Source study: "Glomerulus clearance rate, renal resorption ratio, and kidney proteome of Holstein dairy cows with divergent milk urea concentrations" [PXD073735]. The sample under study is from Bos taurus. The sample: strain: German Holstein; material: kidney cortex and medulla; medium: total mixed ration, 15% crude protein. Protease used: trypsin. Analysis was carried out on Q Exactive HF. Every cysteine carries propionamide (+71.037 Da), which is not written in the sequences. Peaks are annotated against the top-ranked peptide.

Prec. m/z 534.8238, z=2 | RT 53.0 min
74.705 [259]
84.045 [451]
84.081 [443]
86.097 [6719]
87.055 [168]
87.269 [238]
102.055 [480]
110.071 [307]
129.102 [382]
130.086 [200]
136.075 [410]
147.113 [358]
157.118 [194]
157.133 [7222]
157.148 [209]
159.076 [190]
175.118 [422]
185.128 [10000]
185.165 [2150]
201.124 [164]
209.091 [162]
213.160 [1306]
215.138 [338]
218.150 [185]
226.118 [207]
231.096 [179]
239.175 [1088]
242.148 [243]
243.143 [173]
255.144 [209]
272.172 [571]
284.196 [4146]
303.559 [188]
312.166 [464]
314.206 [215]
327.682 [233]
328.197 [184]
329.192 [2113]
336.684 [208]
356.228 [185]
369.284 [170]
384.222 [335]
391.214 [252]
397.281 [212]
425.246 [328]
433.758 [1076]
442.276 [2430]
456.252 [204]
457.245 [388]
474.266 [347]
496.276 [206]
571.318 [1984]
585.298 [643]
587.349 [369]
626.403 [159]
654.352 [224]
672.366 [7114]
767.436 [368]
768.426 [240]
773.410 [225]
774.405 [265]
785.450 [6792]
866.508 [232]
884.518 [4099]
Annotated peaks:
* 175.118 = y1 +R
* 272.172 = y2 +P
* 329.192 = y3 +G
* 442.276 = y4 +I
* 571.318 = y5 +E
* 672.366 = y6 +T
* 336.684 = y6++
* 785.450 = y7 +L
* 884.518 = y8 +V
* 185.128 = b2 +AL
* 284.196 = b3 +V
* 397.281 = b4 +L
* 255.144 = y2-NH3
* 312.166 = y3-NH3
* 425.246 = y4-NH3
* 654.352 = y6-H2O
* 327.682 = y6-H2O++
* 767.436 = y7-H2O
* 768.426 = y7-NH3
* 384.222 = y7-H2O++
* 866.508 = y8-H2O
* 433.758 = y8-H2O++
* 157.133 = a2
* 369.284 = a4
* 185.165 = internal LV-CO
* 213.160 = internal LV
* 215.138 = internal LT
* 231.096 = internal TE
* 314.206 = internal VLT
* 84.045 = imm E-H2O
* 86.097 = imm L/I
* 102.055 = imm E
Best match: ALVLTEIGPR
Conf.: 99%
Could also be: none in contention
Elemental formula: C48H85N13O14
Calculated monoisotopic mass: 1067.6339 Da
Error: -0.8 ppm
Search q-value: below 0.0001
Protein's organism: Bos taurus
Precursor neutral mass: 1067.633 Da
Order taken from the database: A1-L2
Looks chimeric with: NKLNDLEDALQQAK (3+, m/z 533.95): y1 147.113, y2 218.150, b2 243.143, b3 356.228, y4 474.266, b5 585.298, y5 587.349, y7 773.410